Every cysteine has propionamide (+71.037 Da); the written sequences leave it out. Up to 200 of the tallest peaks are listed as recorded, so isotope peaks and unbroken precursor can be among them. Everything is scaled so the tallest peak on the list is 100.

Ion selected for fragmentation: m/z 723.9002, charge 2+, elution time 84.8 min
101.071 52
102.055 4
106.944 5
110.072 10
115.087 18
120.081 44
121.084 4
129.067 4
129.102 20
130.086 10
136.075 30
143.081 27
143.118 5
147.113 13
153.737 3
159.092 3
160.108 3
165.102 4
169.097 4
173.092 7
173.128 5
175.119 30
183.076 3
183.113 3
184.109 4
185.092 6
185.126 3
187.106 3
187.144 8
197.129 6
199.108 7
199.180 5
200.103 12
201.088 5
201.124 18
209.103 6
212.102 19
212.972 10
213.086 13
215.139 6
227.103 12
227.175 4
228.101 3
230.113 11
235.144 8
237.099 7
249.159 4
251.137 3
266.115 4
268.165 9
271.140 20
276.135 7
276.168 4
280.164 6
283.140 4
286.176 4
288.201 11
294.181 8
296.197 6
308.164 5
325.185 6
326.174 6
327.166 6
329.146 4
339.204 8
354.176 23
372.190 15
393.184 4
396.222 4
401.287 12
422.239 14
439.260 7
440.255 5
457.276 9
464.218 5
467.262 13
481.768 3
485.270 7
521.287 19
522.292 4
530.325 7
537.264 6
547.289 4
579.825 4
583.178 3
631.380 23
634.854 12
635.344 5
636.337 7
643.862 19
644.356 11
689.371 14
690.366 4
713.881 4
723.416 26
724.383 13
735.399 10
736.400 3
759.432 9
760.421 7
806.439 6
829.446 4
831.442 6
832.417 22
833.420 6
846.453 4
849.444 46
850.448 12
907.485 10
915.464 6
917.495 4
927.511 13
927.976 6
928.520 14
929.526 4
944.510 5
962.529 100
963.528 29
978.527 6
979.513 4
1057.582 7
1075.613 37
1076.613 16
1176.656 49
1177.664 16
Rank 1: AAQTLLW[+31.9898]TELIR - 0.90
Elemental formula: C65H107N17O20
Precursor mass error: -1.4 ppm
Explained intensity: 53%
Backbone bonds with an ion: 10 of 11
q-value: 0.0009
Taxon: Bos taurus
What each peak is:
  101.07 imm. Q
  102.06 imm. E
  115.09 a2
  143.08 b2
  159.09 imm. W
  175.12 y1
  187.14 internal TL-CO
  197.13 internal TL-H2O
  199.18 internal LL-CO
  200.10 internal AQ
  212.10 internal QT-H2O
  215.14 internal TL
  227.18 internal LL
  230.11 internal QT
  271.14 b3
  288.20 y2
  354.18 b4-H2O
  372.19 b4
  401.29 y3
  457.28 a5
  467.26 b5-H2O
  481.77 y7 2+
  485.27 b5
  530.33 y4
  579.83 y9-H2O 2+
  631.38 y5
  643.86 y10-H2O 2+
  644.36 y10-NH3 2+
  831.44 y6-H2O
  832.42 y6-NH3
  833.42 y6-NH3 isotope
  849.44 y6
  850.45 y6 isotope
  944.51 y7-H2O
  962.53 y7
  963.53 y7 isotope
  1075.61 y8
  1076.61 y8 isotope
  1176.66 y9
  1177.66 y9 isotope

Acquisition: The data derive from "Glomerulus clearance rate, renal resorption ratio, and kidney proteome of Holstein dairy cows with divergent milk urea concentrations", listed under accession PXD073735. Organism(s): Bos taurus. Sample conditions: strain: German Holstein; material: kidney cortex and medulla; medium: total mixed ration, 15% crude protein. The digestion used trypsin. Acquired on Q Exactive HF.